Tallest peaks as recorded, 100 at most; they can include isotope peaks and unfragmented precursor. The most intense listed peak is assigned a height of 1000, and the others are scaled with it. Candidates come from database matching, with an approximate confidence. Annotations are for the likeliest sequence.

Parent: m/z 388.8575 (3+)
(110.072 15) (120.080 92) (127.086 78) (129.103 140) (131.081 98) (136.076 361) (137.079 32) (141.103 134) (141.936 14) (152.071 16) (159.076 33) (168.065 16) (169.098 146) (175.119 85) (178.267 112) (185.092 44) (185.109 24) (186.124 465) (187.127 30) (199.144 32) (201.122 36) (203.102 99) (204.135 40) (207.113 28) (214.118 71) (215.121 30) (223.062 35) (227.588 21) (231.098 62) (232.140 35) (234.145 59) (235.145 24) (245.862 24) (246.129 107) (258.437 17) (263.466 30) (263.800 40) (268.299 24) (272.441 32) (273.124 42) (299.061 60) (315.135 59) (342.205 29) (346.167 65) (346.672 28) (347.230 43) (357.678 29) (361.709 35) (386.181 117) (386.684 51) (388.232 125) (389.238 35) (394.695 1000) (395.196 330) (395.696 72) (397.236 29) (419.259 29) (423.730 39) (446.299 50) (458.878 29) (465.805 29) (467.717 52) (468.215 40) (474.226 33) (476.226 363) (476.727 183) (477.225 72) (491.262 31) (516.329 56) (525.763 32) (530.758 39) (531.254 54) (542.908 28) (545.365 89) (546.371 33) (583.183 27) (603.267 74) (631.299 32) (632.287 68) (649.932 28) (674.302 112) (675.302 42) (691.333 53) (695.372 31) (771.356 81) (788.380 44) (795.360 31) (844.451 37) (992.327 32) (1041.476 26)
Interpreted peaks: 136.076 immonium Y, 137.079 immonium Y isotope, 141.103 int. PA-CO, 169.098 int. PA, 175.119 y1, 186.124 a2, 187.127 a2 isotope, 214.118 b2, 232.140 y2, 246.129 y4(2+), 263.466 y7(3+), 346.167 y6(2+), 346.672 y6(2+) isotope, 386.181 y7-NH3(2+), 386.684 y7-NH3(2+) isotope, 394.695 y7(2+), 395.196 y7(2+) isotope, 395.696 y7(2+) 2nd isotope, 467.717 y8-NH3(2+), 468.215 y8-NH3(2+) isotope, 476.226 y8(2+), 476.727 y8(2+) isotope, 477.225 y8(2+) 2nd isotope, 525.763 y9(2+), 603.267 y5-NH3, 691.333 y6, 771.356 y7-NH3, 788.380 y7
Putative peptide: NVYPAECRGR (99%)
Modified residues: none
Formula: C48H77N17O15S
Calculated monoisotopic mass: 1163.5506 Da
Matched intensity: 60%
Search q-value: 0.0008
From protein: DNA-directed RNA polymerase I subunit RPA2 (POLR1B, Q9H9Y6)
Protein's organism: Homo sapiens
Residues the ladder does not order: A5-E6, C7-R8

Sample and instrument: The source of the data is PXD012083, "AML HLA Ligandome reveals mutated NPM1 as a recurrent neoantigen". This one is from Homo sapiens. Experimental condition: clinical group: acute myeloid leukemia; extract: HLA-bound peptides (immunoprecipitation). Proteolytic digestion was not part of the sample preparation. Fragmentation: HCD.